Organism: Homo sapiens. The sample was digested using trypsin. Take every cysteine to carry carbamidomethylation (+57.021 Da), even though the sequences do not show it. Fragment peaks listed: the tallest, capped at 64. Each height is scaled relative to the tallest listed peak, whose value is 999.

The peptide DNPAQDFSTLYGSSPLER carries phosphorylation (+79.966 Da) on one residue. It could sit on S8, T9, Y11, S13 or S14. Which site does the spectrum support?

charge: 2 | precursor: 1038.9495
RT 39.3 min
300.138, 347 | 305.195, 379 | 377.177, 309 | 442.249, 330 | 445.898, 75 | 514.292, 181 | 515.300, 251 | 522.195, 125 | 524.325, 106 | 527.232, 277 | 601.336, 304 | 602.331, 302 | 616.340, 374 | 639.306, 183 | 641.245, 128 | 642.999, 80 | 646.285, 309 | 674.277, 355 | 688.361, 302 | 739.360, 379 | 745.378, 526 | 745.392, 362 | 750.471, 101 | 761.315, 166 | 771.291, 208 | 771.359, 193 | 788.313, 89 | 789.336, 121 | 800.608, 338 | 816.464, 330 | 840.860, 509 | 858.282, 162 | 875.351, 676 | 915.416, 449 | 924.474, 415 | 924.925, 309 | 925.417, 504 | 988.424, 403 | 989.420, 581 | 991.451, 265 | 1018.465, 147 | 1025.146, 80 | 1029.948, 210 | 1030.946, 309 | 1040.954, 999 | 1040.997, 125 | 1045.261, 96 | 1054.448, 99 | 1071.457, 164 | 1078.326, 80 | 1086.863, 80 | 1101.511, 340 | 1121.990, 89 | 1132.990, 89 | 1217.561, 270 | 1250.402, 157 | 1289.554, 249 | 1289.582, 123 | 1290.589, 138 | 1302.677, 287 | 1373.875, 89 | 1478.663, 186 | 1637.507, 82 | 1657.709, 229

DNPAQDFSTLY[Phospho]GSSPLER, with Y11 as the site. The signal assigned to y8 at 988.424 and y9 at 1101.511 is compatible with Y11 and not with T9. There is a fit between y6 at 688.361 and y7 at 745.378 and Y11, and none between y6 at 688.361 and y7 at 745.378 and S13. Looking at b8 at 875.351, y8 at 988.424 and y9 at 1101.511, the match is with Y11, not with S8.

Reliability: 98%
Peak identities: b8 at 875.35, y7 at 745.38, y16-H2O^2 at 915.42, y8 at 988.42, y9 at 1101.51, int PAQDFS at 646.29, y5 at 601.34, y6 at 688.36, p-H2O^2 at 1029.95, b7-NH3 at 771.29, y4 at 514.29, b10-H2O at 1071.46, y11 isotope at 1290.59, b6 at 641.25, y11 at 1289.58, b7 at 788.31